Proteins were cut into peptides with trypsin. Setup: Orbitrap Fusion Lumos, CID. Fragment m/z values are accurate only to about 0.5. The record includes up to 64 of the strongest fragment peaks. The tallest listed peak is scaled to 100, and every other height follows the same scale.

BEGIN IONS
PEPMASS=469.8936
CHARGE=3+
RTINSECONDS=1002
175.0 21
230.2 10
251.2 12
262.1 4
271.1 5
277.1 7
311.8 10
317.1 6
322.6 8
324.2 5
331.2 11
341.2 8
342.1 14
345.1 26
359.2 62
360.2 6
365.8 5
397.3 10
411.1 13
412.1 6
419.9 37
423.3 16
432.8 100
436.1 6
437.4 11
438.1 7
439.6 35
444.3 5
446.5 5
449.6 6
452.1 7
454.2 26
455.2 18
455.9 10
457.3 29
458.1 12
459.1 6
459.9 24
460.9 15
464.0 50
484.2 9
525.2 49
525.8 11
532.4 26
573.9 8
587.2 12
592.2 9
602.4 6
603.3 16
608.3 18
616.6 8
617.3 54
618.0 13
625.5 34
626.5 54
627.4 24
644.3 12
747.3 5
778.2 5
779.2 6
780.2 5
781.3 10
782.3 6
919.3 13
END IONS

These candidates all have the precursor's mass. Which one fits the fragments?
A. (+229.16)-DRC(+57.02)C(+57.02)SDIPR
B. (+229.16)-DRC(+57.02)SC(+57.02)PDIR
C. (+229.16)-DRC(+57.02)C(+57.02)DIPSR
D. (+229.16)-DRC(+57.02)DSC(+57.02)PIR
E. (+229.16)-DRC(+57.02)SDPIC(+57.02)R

C

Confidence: 0.99
Annotated peaks:
* 175.0 = y(1)
* 251.2 = b(2)^2
* 262.1 = y(2)
* 317.1 = a(1)
* 331.2 = b(3)^2
* 341.2 = y(3)-H2O
* 342.1 = y(3)-NH3
* 345.1 = b(1)
* 359.2 = y(3)
* 360.2 = y(3)+i
* 411.1 = b(4)^2
* 454.2 = y(7)^2
* 464.0 = prec-H2O^3
* 484.2 = b(2)-NH3
* 525.2 = b(6)^2
* 532.4 = y(8)^2
* 573.9 = b(7)^2
* 587.2 = y(5)
* 608.3 = b(8)-H2O^2
* 617.3 = b(8)^2
* 644.3 = b(3)-NH3
* 747.3 = y(6)